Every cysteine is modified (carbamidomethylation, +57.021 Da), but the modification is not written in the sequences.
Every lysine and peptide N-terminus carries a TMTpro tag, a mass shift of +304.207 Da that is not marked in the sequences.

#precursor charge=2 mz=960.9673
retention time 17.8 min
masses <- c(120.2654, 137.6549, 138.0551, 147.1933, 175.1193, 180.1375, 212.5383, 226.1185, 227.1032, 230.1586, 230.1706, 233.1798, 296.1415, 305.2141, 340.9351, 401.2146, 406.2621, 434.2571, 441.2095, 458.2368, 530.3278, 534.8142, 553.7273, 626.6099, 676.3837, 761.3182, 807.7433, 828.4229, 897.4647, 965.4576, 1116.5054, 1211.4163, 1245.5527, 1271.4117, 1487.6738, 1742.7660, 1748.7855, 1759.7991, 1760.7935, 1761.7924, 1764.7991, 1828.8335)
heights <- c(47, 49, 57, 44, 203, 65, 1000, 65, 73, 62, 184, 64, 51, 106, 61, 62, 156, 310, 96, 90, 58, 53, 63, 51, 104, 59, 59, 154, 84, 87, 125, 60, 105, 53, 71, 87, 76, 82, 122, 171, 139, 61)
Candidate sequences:
1) ELEECQPATTGPER - 0.99
Molecular formula: C73[13C]7H130N20[15N]2O30S
Mass error: -1.0 ppm
Explained intensity: 35%
Bonds covered: 8 of 13
Stretches of unproven order: L2-E3, P7-T10, P12-E13
Assignments:
- y1, 175.1193
- intact tag, 305.2141
- y3, 401.2146
- a1, 406.2621
- b1, 434.2571
- y4-NH3, 441.2095
- y4, 458.2368
- b3, 676.3837
- y8, 828.4229
- b5, 965.4576
- y10, 1116.5054
- y11, 1245.5527
- y13, 1487.6738

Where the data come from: The sample under study is from Rattus norvegicus. Proteolysis: trypsin. These are HCD spectra acquired on Orbitrap Fusion.